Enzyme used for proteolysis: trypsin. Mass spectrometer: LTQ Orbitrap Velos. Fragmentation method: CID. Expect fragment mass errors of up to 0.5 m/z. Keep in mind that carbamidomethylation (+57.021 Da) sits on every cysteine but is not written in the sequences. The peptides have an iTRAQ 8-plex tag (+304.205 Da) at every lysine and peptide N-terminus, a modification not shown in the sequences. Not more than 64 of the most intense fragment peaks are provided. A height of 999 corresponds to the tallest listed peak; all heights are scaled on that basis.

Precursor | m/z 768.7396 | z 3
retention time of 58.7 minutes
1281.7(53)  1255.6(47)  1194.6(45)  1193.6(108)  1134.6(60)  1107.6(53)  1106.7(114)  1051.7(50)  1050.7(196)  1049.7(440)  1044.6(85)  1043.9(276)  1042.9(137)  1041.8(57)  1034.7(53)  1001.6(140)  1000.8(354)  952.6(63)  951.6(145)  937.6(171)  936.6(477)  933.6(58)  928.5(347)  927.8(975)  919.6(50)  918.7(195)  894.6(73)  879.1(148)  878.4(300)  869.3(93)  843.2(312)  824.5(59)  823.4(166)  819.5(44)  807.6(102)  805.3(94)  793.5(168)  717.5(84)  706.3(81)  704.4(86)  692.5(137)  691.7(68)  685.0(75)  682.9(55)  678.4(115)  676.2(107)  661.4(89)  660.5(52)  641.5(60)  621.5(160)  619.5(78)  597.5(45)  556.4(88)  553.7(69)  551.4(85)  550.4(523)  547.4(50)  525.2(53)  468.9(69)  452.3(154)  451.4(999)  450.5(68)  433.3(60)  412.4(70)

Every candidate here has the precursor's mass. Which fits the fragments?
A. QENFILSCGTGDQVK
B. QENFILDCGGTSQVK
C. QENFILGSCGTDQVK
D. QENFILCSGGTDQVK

Answer: C

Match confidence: 99%
Fragment ions: b1 = 433.3, y1 = 451.4, y1 iso1 = 452.3, y7-H2O++ = 547.4, y2 = 550.4, y2 iso1 = 551.4, y7++ = 556.4, b8++ = 597.5, y9-H2O++ = 619.5, y3-H2O = 660.5, y3-NH3 = 661.4, y3 = 678.4, y10++ = 685.0, b10++ = 706.3, y4 = 793.5, b4 = 823.4, b4 iso1 = 824.5, b13++ = 878.4, y5 = 894.6, b14-H2O++ or b5-H2O = 918.7, b14++ = 927.8, y6-H2O = 933.6, y14++ or b5 = 936.6, y6 = 951.6, y6 iso1 = 952.6, b6 = 1049.7, b6 iso1 = 1050.7, b7 = 1106.7, b7 iso1 = 1107.6, b8 = 1193.6, b8 iso1 = 1194.6, y9 = 1255.6